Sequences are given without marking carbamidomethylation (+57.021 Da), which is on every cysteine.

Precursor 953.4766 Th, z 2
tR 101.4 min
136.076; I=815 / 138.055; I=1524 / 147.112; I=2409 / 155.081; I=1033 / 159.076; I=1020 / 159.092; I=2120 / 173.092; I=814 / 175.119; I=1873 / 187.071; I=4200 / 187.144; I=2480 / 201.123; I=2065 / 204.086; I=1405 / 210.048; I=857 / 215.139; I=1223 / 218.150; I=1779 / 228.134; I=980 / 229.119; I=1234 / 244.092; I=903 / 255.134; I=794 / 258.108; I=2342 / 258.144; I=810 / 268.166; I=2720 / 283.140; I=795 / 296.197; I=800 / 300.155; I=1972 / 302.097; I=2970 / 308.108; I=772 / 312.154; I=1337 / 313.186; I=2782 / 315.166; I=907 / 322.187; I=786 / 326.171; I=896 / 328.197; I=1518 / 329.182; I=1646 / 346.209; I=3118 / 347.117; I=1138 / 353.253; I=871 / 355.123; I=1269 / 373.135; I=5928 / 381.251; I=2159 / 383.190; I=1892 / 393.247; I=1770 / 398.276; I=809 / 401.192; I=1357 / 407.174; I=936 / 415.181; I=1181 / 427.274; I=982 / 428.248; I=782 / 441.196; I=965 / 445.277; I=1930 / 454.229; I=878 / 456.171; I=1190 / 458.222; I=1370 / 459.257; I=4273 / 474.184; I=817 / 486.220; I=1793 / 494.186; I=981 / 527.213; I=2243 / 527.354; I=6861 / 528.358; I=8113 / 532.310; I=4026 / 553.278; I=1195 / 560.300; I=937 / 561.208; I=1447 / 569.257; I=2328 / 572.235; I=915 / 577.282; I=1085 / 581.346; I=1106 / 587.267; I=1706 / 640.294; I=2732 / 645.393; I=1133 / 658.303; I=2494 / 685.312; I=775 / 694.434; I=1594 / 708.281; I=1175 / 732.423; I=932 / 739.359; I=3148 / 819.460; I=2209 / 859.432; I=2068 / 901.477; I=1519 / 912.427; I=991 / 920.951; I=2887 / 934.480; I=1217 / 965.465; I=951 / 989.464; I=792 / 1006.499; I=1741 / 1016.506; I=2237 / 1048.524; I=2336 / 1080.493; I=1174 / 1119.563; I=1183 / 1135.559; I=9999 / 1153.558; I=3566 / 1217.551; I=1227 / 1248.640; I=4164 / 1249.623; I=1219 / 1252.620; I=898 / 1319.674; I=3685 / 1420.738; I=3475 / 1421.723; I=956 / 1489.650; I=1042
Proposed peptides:
1) ADADLTAISNDSSLSVQAK (99%)
Molecular formula: C78H132N22O33
Mass error: +3.1 ppm
Backbone bonds with an ion: 17 of 18
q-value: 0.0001
Organism: Caenorhabditis elegans
Residues whose order the peaks leave open: A1-D2
Peak annotations: [(147.112, "y1"), (159.076, "a2"), (187.071, "b2"), (201.123, "y2-17"), (218.150, "y2"), (258.108, "b3"), (300.155, "internal ADL"), (302.097, "internal DAD"), (315.166, "internal ISN"), (328.197, "y3-18"), (329.182, "y3-17"), (346.209, "y3"), (355.123, "b4-18"), (373.135, "b4"), (415.181, "internal DADL"), (428.248, "y4-17"), (445.277, "y4"), (458.222, "a5"), (486.220, "b5"), (532.310, "y5"), (569.257, "b6-18"), (587.267, "b6"), (640.294, "b7-18"), (645.393, "y6"), (658.303, "b7"), (732.423, "y7"), (819.460, "y8"), (934.480, "y9"), (1048.524, "y10"), (1135.559, "y11"), (1248.640, "y12"), (1319.674, "y13"), (1420.738, "y14")]

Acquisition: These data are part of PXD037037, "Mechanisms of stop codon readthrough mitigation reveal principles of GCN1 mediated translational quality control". Species in the dataset: Caenorhabditis elegans and Homo sapiens. Proteins were digested with trypsin. Fragmentation by HCD; spectra measured on Q Exactive HF.